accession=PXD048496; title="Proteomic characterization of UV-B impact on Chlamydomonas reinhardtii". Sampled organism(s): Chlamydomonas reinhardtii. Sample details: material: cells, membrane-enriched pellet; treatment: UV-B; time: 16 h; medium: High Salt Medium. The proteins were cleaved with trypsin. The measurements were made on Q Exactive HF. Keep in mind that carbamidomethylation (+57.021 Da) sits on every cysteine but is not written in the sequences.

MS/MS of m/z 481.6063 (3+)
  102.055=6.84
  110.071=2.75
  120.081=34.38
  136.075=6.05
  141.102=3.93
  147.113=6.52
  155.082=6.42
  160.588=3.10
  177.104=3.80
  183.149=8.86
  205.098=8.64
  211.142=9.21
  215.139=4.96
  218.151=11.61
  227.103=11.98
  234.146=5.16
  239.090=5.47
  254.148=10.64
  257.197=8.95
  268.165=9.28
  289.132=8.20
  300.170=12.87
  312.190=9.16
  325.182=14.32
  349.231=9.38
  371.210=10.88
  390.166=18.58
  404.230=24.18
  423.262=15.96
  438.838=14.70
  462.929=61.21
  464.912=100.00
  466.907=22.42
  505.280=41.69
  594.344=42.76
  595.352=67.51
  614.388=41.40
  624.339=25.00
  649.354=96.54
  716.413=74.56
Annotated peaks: {"147.11": "y1 +K", "423.26": "y3 +YL", "649.35": "y5 +PE", "325.18": "y5 2+", "300.17": "b2 +LW", "371.21": "b3 +A", "624.34": "b6 +PGV", "254.15": "int. PGV", "268.17": "int. VAP", "390.17": "int. PEY", "102.06": "immonium E", "136.08": "immonium Y"}
Plausible peptides:
1. LWAPGVVAPEYLK - 0.99
PTMs: none; Formula: C71H107N15O17; Calculated mass: 1441.7969 Da; Error: +0.1 ppm; Share of listed intensity explained: 27%; Precursor neutral mass: 1441.797 Da